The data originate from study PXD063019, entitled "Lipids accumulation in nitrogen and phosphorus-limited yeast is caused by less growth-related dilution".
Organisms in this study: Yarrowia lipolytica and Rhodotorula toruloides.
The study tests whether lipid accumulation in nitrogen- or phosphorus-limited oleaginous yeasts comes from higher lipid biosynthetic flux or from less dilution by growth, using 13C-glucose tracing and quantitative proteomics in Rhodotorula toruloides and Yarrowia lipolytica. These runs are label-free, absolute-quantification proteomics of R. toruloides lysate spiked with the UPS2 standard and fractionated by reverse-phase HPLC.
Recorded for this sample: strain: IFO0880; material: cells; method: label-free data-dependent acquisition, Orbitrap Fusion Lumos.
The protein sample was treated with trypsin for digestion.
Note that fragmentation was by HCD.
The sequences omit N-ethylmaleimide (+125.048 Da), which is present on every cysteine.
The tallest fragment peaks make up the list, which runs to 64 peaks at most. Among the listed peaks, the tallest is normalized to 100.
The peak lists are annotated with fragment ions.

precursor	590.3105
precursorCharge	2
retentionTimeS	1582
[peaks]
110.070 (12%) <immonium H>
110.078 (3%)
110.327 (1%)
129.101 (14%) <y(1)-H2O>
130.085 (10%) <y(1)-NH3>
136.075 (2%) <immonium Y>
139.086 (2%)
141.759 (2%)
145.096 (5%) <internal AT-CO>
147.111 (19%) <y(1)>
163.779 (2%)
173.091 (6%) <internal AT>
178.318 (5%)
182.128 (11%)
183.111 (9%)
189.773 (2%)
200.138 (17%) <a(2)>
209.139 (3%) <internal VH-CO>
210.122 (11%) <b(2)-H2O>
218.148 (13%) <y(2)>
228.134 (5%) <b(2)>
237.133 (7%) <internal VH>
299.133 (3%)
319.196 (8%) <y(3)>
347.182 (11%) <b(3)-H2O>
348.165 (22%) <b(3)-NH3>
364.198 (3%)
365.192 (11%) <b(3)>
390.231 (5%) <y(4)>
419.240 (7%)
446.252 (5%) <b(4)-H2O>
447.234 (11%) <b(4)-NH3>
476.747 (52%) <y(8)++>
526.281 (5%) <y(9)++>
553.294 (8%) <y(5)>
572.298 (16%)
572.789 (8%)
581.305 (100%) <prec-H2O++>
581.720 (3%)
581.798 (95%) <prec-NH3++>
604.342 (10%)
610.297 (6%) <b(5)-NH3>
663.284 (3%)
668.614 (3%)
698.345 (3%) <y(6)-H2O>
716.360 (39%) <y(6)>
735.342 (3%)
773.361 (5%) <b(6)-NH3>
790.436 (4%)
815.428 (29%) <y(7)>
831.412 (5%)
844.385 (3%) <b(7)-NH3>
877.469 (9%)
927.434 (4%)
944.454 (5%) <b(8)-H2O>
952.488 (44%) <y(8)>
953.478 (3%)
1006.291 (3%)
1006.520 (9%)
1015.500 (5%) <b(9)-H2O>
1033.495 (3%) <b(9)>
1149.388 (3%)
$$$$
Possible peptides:
1. QVHVYYATAK (0.99)
PTMs: none
Calculated mass: 1178.6084 Da
Bond coverage: 9 of 9
Neutral mass: 1178.606 Da
Stretches of unproven order: none